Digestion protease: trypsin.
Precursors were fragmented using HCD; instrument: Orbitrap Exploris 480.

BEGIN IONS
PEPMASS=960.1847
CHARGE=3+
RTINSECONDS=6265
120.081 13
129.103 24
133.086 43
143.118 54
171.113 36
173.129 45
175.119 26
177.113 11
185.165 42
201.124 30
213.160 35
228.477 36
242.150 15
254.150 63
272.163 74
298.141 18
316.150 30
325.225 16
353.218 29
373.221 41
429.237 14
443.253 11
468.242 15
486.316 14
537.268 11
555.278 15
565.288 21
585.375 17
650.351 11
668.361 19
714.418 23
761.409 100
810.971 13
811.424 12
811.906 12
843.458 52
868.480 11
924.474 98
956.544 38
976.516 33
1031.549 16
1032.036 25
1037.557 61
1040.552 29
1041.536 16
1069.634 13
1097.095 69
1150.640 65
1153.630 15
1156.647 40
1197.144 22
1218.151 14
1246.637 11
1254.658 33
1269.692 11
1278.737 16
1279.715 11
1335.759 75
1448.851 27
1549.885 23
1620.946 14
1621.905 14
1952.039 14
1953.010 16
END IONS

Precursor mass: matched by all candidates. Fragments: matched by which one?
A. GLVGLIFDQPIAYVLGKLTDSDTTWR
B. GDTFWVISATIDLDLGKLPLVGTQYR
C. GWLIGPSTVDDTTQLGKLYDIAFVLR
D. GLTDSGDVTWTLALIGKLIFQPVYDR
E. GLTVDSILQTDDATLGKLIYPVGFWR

Choice E (GLTVDSILQTDDATLGKLIYPVGFWR). Matched b and y ions per candidate: 2 for A, 2 for B, 2 for C, 9 for D and 21 for E.

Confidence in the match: confident
What each peak is: 761.409 [y6], 924.474 [y7], 1335.759 [y11], 272.163 [b3], 1097.095 [y19^2+], 1150.640 [y9], 254.150 [b3-H2O], 1037.557 [y8], 143.118 [a2], 173.129 [int. TV-CO], 171.113 [b2], 976.516 [y17^2+], 1254.658 [y22^2+], 316.150 [int. TVD], 201.124 [int. TV], 1040.552 [y18^2+], 353.218 [b4-H2O], 1448.851 [y12], 175.119 [y1], 1032.036 [y18-NH3^2+], 1549.885 [y13], 1197.144 [y21^2+], 565.288 [y4], 668.361 [b7-H2O], 298.141 [int. TVD-H2O], 1278.737 [y10], 1031.549 [y18-H2O^2+], 1153.630 [y20^2+], 242.150 [int. LQ], 555.278 [b6-H2O], 468.242 [b5-H2O], 1952.039 [y17], 429.237 [int. LTVD], 120.081 [F immonium], 810.971 [y14^2+], 868.480 [y15^2+]
Probably co-isolated: VLETPQEIHTVSSEAVSLLEEVITPR, 3+, precursor 959.52. Ions: 213.160 [b2], 373.221 [y3], 443.253 [b4], 585.375 [y5], 714.418 [y6], 843.458 [y7], 956.544 [y8]